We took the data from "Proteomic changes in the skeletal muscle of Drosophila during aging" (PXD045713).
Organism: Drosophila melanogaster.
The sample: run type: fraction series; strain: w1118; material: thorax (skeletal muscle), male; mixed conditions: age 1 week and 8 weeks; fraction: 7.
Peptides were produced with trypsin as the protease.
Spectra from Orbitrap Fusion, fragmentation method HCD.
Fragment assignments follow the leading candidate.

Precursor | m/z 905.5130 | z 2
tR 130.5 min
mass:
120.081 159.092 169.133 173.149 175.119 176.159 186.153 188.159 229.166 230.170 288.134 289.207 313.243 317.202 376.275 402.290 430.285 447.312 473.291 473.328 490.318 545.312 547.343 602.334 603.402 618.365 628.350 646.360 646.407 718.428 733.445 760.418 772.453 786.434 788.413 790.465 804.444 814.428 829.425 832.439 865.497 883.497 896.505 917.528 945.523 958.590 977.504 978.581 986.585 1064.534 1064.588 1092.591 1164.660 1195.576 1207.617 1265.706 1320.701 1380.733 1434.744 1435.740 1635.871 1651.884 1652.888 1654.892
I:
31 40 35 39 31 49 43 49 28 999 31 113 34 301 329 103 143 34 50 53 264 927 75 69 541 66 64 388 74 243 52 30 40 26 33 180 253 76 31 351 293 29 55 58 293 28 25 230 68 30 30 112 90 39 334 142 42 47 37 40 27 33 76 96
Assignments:
cleaved tag	230.170
b(3)+	545.312
y(3)+	603.402
b(4)+	646.360
b(5)+	832.439
b(8)+	1207.617
y(1)+	376.275
b(1)+	317.202
b(6)+	945.523
y(5)+	865.497
y(2)+	490.318
a(5)+	804.444
y(4)+	718.428
y(6)+	978.581
b(2)+	430.285
y(8)+	1265.706
a(1)+	289.207
b(7)+	1092.591
a(2)+	402.290
y(7)+	1164.660
b(5)-H2O+	814.428
a(4)+	618.365
b(4)-H2O+	628.350
a(6)+	917.528
parent-H2O++	896.505
y(2)-NH3+	473.291
y(9)+	1380.733
b(9)+	1320.701
b(10)+ M+1	1435.740
Imm-W	159.092
b(10)+	1434.744
internal-TW	288.134
Imm-F	120.081
Possible identities:
* (+229.16)-SLDTWLFDLNK(+229.16) (confidence 99%)
Modifications: a TMT 6/10/11-plex tag on the N-terminus and a TMT 6/10/11-plex tag on K11
Theoretical neutral mass: 1809.0078 Da
Mass error: +2.0 ppm
Intensity explained: 83%
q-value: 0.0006
Protein: IP04187p (witty, Q9VLP0)
Protein's organism: Drosophila melanogaster
Neutral mass: 1809.011 Da
Probably co-isolated: (+229.16)-VFAVSGPVVTAEAM(+15.99)SGSAMYELVR, 3+, precursor 906.13. Ions: y(1)+ 175.119, b(3)+ 547.343, b(4)+ 646.407, b(5)+ 733.445, b(6)+ 790.465, b(8)+ 986.585